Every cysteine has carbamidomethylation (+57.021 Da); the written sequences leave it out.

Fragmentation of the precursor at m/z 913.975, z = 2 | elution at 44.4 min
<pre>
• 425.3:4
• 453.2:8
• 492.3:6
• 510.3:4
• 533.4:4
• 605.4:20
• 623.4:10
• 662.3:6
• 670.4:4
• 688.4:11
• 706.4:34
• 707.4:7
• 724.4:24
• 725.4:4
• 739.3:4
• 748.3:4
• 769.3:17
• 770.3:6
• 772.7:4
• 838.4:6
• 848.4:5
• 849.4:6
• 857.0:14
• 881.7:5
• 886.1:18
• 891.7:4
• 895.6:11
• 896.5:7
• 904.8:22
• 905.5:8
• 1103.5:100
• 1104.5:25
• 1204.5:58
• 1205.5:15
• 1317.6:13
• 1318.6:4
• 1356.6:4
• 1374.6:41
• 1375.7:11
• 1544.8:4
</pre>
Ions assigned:
y5 533.4
y6 +E 662.3
y7 +W 848.4
y10 +PSA 1103.5
y11 +T 1204.5
y12 +L 1317.6
y13 +G 1374.6
y13²⁺ 688.4
y15 +GL 1544.8
y17²⁺ +PA 857.0
b6 453.2
b7 +G 510.3
b8 +L 623.4
b9 +T 724.4
y13-H2O 1356.6
b7-H2O 492.3
b8-H2O 605.4
b9-H2O 706.4
a6 425.3
prec-H2O²⁺ 904.8
b9 13C 725.4
y10 13C 1104.5
y11 13C 1205.5
y12 13C 1318.6
y13 13C 1375.7
Possible sequences: {"GGPAGLGLTPSAWEASSLR": "99%"}
PTMs: none
Molecular formula: C80H127N23O26
Matched intensity: 80%
Bonds covered: 9 of 18
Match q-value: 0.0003

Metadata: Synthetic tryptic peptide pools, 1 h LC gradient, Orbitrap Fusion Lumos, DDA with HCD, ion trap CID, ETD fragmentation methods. Experimental condition: run type: standard; material: synthetic tryptic peptide pool. Spectra were acquired by CID fragmentation. Fragment tolerance: 0.5 m/z. Sample: chemically synthesised peptides.